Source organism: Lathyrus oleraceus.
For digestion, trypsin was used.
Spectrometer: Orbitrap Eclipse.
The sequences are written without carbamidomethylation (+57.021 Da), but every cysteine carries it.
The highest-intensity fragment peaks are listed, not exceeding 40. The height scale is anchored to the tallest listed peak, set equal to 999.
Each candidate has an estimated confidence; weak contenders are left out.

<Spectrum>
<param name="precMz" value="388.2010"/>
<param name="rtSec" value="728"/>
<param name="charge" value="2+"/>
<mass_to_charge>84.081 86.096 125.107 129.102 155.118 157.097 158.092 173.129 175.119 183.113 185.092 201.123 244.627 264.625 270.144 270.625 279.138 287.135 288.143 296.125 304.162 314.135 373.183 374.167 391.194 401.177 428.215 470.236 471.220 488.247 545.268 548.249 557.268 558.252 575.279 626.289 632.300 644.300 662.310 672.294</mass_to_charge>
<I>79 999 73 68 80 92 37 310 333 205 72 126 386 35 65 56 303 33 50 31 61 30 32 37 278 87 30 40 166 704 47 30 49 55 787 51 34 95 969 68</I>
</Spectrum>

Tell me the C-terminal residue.
Arginine, R.

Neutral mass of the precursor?
By the relation M = (m/z − 1.00728) × 2, M is 774.387 Da.

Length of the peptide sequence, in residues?
Length: 7 residues.

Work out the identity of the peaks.
175.119: y1
304.162: y2
391.194: y3
488.247: y4
244.627: y4^2+
575.279: y5
288.143: y5^2+
662.310: y6
201.123: b2
158.092: y1-17
287.135: y2-17
373.183: y3-18
374.167: y3-17
470.236: y4-18
471.220: y4-17
557.268: y5-18
558.252: y5-17
279.138: y5-18^2+
644.300: y6-18
183.113: b2-18
270.144: b3-18
173.129: a2
157.097: internal-SP-28
185.092: internal-SP
296.125: internal-PSE-18
314.135: internal-PSE
86.096: immonium L/I

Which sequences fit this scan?
LSSPSER
Match probability: 99%
Lower-ranked matches: none found

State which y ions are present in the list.
y1, y2, y3, y4, y5 and y6.

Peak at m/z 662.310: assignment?
It is y6 at m/z 662.310: the last 6 residues (SSPSER), charge 1+.

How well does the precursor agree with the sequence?
Against the calculated m/z of 388.2009, the error is +0.3 ppm.